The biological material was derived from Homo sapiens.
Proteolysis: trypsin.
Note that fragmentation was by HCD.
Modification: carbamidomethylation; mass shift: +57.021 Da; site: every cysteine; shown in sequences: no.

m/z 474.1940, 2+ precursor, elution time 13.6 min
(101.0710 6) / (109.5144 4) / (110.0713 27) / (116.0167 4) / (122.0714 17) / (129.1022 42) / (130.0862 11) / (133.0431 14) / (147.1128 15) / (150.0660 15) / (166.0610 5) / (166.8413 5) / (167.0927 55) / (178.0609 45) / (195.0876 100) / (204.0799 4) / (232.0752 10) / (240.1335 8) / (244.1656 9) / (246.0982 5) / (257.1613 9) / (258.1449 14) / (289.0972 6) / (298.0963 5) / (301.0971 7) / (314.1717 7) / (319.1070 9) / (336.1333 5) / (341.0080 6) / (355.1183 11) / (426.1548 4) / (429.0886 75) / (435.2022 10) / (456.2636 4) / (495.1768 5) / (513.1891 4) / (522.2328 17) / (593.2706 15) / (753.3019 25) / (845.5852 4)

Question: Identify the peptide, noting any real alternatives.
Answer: GHCASCQK (secure, 99%)

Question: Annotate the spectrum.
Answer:
- 101.07: imm. Q
- 110.07: imm. H
- 129.10: y1-H2O
- 130.09: y1-NH3
- 133.04: imm. C(cam)
- 147.11: y1
- 167.09: a2
- 195.09: b2
- 204.08: int(CA-CO)
- 232.08: int(CA)
- 257.16: y2-H2O
- 258.14: y2-NH3
- 289.10: int(CQ)
- 298.10: int(HC)
- 301.10: int(CAS-H2O)
- 319.11: int(CAS)
- 355.12: b3
- 426.15: b4
- 435.20: y3
- 495.18: b5-H2O
- 513.19: b5
- 522.23: y4
- 593.27: y5
- 753.30: y6

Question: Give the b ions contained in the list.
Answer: b2, b3, b4 and b5.

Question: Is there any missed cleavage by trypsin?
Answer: No, none.

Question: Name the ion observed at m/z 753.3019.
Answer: Ion y6 is the peak at m/z 753.3019: the last 6 residues (CASCQK), charge 1+.

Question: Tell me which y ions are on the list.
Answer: y1, y3, y4, y5 and y6.